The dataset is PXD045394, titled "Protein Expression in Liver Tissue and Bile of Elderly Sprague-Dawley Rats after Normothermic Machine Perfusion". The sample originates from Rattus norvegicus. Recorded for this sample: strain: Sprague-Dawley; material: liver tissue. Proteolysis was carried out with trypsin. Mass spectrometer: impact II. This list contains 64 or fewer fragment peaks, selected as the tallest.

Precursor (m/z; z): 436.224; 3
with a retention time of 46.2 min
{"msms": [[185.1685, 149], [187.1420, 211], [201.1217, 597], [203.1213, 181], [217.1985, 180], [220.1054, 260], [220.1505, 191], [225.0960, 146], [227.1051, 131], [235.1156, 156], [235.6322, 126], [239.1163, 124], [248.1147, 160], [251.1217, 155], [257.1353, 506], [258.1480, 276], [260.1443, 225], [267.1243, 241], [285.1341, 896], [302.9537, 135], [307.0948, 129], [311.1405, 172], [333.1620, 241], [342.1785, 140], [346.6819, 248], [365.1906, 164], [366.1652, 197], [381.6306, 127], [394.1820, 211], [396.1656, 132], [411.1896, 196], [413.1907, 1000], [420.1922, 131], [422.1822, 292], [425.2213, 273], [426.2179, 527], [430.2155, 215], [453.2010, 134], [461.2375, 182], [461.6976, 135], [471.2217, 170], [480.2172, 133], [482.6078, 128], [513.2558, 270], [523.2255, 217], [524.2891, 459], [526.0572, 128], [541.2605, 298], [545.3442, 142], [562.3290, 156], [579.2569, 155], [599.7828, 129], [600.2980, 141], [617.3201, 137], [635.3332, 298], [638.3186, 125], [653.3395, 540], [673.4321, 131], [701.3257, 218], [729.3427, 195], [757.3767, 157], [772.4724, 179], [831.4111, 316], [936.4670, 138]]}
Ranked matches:
#1 FHQQLEVFMK, secure, 99%
Modifications: none | Monoisotopic mass: 1305.6540 Da | Matched intensity: 35% | Cleavages seen: 6 of 9 | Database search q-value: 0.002 | Precursor neutral mass: 1305.650 Da
Annotated peaks:
- a2, 257.14
- y2-H2O, 260.14
- b2-H2O, 267.12
- b2, 285.13
- HQQ internal, 394.18
- b3-NH3, 396.17
- b3, 413.19
- y3, 425.22
- prec-H2O 3+, 430.22
- a4, 513.26
- y4, 524.29
- b4, 541.26
- y5, 653.34